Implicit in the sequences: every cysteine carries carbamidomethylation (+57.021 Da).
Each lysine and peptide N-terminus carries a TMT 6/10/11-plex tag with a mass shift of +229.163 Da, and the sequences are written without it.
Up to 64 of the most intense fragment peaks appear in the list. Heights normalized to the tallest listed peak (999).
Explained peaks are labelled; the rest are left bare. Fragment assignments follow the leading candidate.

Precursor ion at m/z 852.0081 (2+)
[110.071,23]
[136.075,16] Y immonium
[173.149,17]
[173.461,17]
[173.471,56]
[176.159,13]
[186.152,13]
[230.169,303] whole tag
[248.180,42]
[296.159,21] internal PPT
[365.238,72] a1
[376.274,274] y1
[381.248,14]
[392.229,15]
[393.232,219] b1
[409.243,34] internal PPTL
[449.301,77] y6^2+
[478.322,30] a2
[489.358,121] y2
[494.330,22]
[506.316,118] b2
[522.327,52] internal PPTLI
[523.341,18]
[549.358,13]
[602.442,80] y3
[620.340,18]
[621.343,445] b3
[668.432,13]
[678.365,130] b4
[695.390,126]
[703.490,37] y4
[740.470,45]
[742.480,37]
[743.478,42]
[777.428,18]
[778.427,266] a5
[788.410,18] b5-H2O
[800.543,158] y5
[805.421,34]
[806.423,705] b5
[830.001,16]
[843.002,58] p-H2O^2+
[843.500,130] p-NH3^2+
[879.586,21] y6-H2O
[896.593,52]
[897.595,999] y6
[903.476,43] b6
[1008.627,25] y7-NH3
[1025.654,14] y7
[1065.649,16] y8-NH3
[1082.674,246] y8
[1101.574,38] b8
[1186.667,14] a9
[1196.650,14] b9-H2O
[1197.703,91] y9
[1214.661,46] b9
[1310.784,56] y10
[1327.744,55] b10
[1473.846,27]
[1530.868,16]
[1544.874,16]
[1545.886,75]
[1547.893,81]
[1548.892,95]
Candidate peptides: {"YIDGQPPTLIK": "almost certain, 99%"}
Chemical formula: C74[13C]8H133N15[15N]2O21
Calculated mass: 1702.0071 Da
Precursor mass error: -3.2 ppm
Matched intensity: 84%
Backbone bonds with an ion: 10 of 10
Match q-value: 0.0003
From protein: Amidohydrolase-related domain-containing protein (CTHT_0019320, G0S318)
Neutral mass: 1702.002 Da
Residues the ladder does not order: none

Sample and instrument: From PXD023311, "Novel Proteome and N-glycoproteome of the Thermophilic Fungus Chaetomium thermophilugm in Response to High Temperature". Species: Thermochaetoides thermophila. Conditions of this sample: strain: CGMCC 3.17990; material: mycelium; medium: CCM medium; time: 3 days growth; temperature: 30, 50 and 55 °C mixed in one TMT set; fraction: 11. Digestion protease: trypsin. Tandem mass spectra were obtained on Q Exactive Plus by means of HCD fragmentation.